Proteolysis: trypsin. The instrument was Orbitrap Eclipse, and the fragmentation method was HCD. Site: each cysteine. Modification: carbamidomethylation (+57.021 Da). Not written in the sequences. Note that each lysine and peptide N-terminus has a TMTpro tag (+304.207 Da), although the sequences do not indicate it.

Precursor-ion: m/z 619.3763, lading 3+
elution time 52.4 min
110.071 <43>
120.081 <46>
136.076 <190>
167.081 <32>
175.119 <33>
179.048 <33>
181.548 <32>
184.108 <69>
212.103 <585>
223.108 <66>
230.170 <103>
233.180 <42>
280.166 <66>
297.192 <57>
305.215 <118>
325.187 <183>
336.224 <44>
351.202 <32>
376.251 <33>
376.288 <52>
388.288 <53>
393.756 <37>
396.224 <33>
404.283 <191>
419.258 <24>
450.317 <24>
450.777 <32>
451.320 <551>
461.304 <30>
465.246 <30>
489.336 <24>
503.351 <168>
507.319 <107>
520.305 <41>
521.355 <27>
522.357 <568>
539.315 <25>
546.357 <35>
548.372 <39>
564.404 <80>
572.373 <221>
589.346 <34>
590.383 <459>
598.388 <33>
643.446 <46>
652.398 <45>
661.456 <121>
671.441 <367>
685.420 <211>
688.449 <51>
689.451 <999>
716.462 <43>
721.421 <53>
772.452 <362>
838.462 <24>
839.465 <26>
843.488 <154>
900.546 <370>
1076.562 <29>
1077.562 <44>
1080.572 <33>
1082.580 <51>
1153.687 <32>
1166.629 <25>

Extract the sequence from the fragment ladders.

The precursor sits at m/z 619.3763 with charge 3+, so the neutral mass is 1855.107 Da.

The y ions, taken from the C-terminus, build up from water plus a proton (19.018):
y1 451.320: +432.302 = K(+304.21)
y2 522.357: +71.037 = A
y3 685.420: +163.063 = Y
y4 772.452: +87.032 = S
y5 843.488: +71.036 = A
Whole peptide (MH+) minus the last y ion: 1012.63 = an open gap

b ladder, starting at 1.007 for a proton, read from the N-terminus:
b1 404.283: +403.276 = V with the terminal +304.21
b2 503.351: +99.068 = V
b3 590.383: +87.032 = S
b4 689.451: +99.068 = V
b6 900.546: +211.095 = a gap that fits N + P (order open)

From b 900.546, y 843.488 and the neutral mass: 113.09 = L/I

These singly charged ions give only part of the sequence: VVSV[211.095 Da]LASYAK. Mass does not tell L from I, so L stands for either.

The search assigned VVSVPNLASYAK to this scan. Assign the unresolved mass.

211.095 Da is PN, whose residues add up to 211.096.
The whole peptide comes to 1855.106 Da, against 1855.107 measured.

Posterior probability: 0.99
What each peak is:
- 689.451: b4
- 212.103: internal-PN
- 522.357: y2
- 451.320: y1
- 590.383: b3
- 900.546: b6
- 671.441: b4-H2O
- 772.452: y4
- 572.373: b3-H2O
- 685.420: y3
- 404.283: b1
- 136.076: imm(Y)
- 325.187: internal-PNL
- 503.351: b2
- 843.488: y5
- 661.456: a4
- 305.215: tag ion
- 184.108: internal-PN-CO
- 376.288: a1
- 396.224: internal-PNLA
- 1153.687: b9-H2O